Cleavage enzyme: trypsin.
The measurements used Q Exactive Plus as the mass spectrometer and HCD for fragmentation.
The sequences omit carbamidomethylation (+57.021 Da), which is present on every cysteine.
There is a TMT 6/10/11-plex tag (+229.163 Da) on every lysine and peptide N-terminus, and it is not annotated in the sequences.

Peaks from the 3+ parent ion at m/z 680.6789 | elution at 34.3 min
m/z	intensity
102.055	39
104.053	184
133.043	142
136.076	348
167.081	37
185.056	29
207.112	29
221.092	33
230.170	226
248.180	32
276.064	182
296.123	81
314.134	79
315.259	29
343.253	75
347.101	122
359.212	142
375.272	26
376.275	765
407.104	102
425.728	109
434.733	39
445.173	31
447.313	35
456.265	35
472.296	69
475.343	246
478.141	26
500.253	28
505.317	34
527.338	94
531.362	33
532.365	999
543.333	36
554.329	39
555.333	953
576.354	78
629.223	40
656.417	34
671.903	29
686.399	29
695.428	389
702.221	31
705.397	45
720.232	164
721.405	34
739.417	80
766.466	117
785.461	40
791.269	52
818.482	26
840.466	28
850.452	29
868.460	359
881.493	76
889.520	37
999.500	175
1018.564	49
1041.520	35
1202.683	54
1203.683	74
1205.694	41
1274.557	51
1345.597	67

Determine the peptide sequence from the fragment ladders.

Neutral mass 2039.015 Da (precursor m/z 680.6789, 3+).

y series | from C-terminus | start H2O + H+ (19.018):
y1 376.275: +357.257 = K(+229.16)
y2 475.343: +99.068 = V
y3 532.365: +57.022 = G
y4 695.428: +163.063 = Y
y5 766.466: +71.038 = A
y6 881.493: +115.027 = D
y7 1041.520: +160.027 = C(+57.02)
MH+ - last y ion: 998.50 = an unread stretch

b series, read from the N-terminus, beginning at a proton (1.007):
b1 359.212: +358.205 = E with the terminal +229.16
b2 456.265: +97.053 = P
b3 555.333: +99.068 = V
b5 739.417: +184.084 = a gap that fits P + S (order open)
b6 868.460: +129.043 = E
b7 999.500: +131.040 = M
b9 1274.557: +275.057 = a gap that fits C(+57.02) + D (order open)
b10 1345.597: +71.040 = A

These steps get as far as EPV(184.084 Da)EMCDAYGVK, leaving the gaps open.

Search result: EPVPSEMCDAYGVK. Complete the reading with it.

184.084: PS, 184.085 by calculation
Total: 2039.011 Da calculated, 2039.015 Da from the precursor.

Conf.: 99%
Ions assigned: 376.275 y1+ +K | 475.343 y2+ +V | 532.365 y3+ +G | 695.428 y4+ +Y | 766.466 y5+ +A | 881.493 y6+ +D | 1041.520 y7+ +C | 359.212 b1+ +E | 456.265 b2+ +P | 555.333 b3+ +V | 739.417 b5+ +PS | 868.460 b6+ +E | 999.500 b7+ +M | 1274.557 b9+ +CD | 1345.597 b10+ +A | 721.405 b5-H2O+ | 850.452 b6-H2O+ | 527.338 a3+ | 840.466 a6+ | 221.092 int(YG) | 276.064 int(CD) | 296.123 int(PSE-H2O) | 314.134 int(PSE) | 347.101 int(CDA) | 407.104 int(MCD) | 445.173 int(PSEM) | 478.141 int(MCDA) | 720.232 int(PSEMCD) | 102.055 imm E | 104.053 imm M | 133.043 imm C(cam) | 136.076 imm Y | 230.170 tag ion
Likely interfering peptide: IEALEAEK (2+), giving 472.296 b2+ | 505.317 y2+ | 543.333 b3+ | 576.354 y3+ | 656.417 b4+ | 705.397 y4+ | 785.461 b5+ | 818.482 y5+ | 889.520 y6+ | 1018.564 y7+